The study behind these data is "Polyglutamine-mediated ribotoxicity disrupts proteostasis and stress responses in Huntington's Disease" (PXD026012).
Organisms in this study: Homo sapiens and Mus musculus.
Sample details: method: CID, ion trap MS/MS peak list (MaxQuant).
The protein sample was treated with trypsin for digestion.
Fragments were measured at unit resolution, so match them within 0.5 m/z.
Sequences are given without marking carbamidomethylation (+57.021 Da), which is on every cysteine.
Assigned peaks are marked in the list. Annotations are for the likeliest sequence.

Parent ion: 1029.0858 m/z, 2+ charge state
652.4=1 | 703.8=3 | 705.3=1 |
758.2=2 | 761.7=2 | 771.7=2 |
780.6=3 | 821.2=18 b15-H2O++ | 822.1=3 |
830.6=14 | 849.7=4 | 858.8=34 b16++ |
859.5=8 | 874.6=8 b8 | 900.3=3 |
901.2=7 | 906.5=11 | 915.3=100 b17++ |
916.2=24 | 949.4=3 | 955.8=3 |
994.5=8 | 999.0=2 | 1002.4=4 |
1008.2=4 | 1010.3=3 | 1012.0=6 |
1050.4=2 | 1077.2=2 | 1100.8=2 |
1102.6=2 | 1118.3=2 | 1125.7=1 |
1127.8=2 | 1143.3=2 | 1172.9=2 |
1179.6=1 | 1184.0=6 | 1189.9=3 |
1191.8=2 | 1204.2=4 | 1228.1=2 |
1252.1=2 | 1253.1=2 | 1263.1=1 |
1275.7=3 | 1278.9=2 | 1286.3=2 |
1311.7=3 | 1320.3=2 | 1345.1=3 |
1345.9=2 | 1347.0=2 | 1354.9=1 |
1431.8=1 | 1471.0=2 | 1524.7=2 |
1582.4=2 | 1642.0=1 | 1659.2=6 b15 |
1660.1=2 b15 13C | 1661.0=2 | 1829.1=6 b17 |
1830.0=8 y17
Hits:
  (carb)-IAYSLLGLKDQVNTVGIPI | very likely, 85%
PTMs: carbamylation on the N-terminus
Calculated monoisotopic mass: 2056.1568 Da
Intensity explained: 49%
Bond coverage: 5 of 18
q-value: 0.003
Order not fixed by the main ion series: I1-A2, Y3-L8, K9-V15, P18-I19